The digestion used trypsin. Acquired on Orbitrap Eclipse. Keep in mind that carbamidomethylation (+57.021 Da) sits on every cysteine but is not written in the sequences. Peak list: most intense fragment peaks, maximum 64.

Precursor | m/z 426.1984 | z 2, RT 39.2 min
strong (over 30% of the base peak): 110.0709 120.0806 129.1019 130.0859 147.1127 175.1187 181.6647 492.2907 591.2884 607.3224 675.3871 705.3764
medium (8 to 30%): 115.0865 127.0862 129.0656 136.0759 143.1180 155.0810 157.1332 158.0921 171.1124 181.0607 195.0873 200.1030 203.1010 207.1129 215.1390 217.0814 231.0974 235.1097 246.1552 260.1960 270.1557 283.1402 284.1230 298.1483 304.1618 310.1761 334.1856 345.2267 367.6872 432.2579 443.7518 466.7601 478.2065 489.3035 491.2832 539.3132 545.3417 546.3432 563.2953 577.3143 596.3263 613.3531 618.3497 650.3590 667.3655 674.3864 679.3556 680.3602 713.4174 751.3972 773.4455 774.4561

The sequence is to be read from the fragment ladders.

A precursor at m/z 426.1984 with charge 2+ means a neutral mass of 850.382 Da.

Take water plus a proton (19.018) as the start and read the y series from the C-terminus:
y1 175.1187: +156.1009 = R
y2 246.1552: +71.0365 = A
y3 345.2267: +99.0715 = V
y4 492.2907: +147.0640 = F
y5 607.3224: +115.0317 = D
MH+ - last y ion: 244.07 = a gap that could be D + E

That gives {244.07}DFVAR; these steps do not settle the rest.

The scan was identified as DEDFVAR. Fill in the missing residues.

244.07 Da is DE, whose residues add up to 244.070.
Total: 850.382 Da calculated, 850.382 Da from the precursor.

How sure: secure, 98%
What each peak is: 175.1187 is y1 +R, 246.1552 is y2 +A, 345.2267 is y3 +V, 492.2907 is y4 +F, 607.3224 is y5 +D, 304.1618 is y5++, 158.0921 is y1-NH3, 217.0814 is a2, 120.0806 is imm F
Further peaks fit a co-eluting peptide: AGAATEVELKER [z=3] - 129.0656 is b2, 200.1030 is b3, 432.2579 is y3, 545.3417 is y4, 674.3864 is y5, 773.4455 is y6